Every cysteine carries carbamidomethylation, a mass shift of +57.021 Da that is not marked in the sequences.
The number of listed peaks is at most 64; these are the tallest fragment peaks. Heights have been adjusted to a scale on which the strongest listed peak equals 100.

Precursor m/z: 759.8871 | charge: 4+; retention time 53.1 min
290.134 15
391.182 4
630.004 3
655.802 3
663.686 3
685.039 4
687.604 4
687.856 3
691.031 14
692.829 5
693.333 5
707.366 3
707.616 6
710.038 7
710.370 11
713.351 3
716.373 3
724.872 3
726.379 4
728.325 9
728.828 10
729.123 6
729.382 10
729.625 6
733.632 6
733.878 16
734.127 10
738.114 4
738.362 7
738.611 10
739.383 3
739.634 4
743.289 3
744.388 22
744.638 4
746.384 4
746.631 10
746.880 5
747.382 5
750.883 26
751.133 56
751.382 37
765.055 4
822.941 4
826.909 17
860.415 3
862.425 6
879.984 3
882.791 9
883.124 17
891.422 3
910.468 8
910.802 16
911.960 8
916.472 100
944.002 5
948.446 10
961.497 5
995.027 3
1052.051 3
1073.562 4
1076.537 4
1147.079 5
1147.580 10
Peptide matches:
#1 FRSTPVSDGKQGVATLLETTGM[Oxidation]PKQTPSS: fairly high
Modified residues: oxidation on M22
Mass error: -1.3 ppm
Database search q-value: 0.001
Organism: Chlamydomonas reinhardtii
Measured neutral mass: 3035.519 Da
Assignments:
- 290.134: y3
- 391.182: y4
- 707.366: b14-NH3 2+
- 716.373: y21 3+
- 726.379: y7-H2O
- 744.388: y7
- 765.055: b22 3+
- 822.941: b16 2+
- 882.791: b25 3+
- 883.124: b25 3+ isotope
- 891.422: y8
- 916.472: b26 3+
- 944.002: b18 2+
- 948.446: y9
- 1073.562: b21 2+
- 1147.079: b22 2+
- 1147.580: b22 2+ isotope

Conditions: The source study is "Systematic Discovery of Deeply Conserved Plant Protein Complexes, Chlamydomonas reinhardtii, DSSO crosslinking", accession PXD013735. This one is from Chlamydomonas reinhardtii. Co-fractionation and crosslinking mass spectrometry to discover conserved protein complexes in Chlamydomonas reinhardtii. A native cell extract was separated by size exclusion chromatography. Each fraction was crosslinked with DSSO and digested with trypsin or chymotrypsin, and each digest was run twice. Sample conditions: run type: fraction series; strain: UTEX 90; material: whole-cell native extract; treatment: DSSO crosslinking (0.5 mM, 1 hour); extract: size exclusion chromatography fraction of native extract; fraction: SEC fraction 6. The protease used was chymotrypsin. Tandem mass spectra were obtained on Orbitrap Fusion Lumos by means of CID fragmentation.